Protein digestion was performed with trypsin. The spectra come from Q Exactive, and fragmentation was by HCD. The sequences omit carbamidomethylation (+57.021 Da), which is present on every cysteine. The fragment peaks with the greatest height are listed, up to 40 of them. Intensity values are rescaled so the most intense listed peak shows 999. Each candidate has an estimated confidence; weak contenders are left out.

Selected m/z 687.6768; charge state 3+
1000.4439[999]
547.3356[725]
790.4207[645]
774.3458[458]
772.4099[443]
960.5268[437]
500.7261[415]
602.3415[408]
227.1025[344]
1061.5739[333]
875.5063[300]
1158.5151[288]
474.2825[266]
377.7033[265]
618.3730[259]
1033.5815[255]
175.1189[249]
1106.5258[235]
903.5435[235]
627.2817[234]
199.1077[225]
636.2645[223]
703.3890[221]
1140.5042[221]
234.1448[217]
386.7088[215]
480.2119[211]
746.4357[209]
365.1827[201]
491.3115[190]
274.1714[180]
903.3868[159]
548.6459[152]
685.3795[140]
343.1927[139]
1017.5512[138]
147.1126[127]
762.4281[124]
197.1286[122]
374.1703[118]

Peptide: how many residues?
Number of residues: 18.

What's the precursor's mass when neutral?
Applying (m/z − 1.00728) × 3 yields 2060.009 Da.

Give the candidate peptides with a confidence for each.
  RIGFQTSLGTPEFFDMSK | near certain

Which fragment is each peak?
147.1126 (y1), 199.1077 (int(TP)), 227.1025 (int(PE)), 234.1448 (y2), 343.1927 (b6-H2O²⁺), 365.1827 (y3), 374.1703 (int(PEF)), 386.7088 (b7-H2O²⁺), 474.2825 (b4), 480.2119 (y4), 500.7261 (y8²⁺), 602.3415 (b5), 627.2817 (y5), 636.2645 (int(PEFFD)), 685.3795 (b6-H2O), 703.3890 (b6), 762.4281 (a7), 772.4099 (b7-H2O), 774.3458 (y6), 790.4207 (b7), 903.3868 (y7), 960.5268 (b9), 1000.4439 (y8), 1033.5815 (a10), 1061.5739 (b10), 1140.5042 (y10-H2O), 1158.5151 (y10)

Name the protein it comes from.
Chromosome passenger complex (CPC) protein INCENP N terminal (LtaPh_3539500, A0A640KUY9, Leishmania tarentolae), residues 236 to 253.

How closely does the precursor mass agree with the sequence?
Since the calculated m/z is 687.6752, the error works out to +2.4 ppm.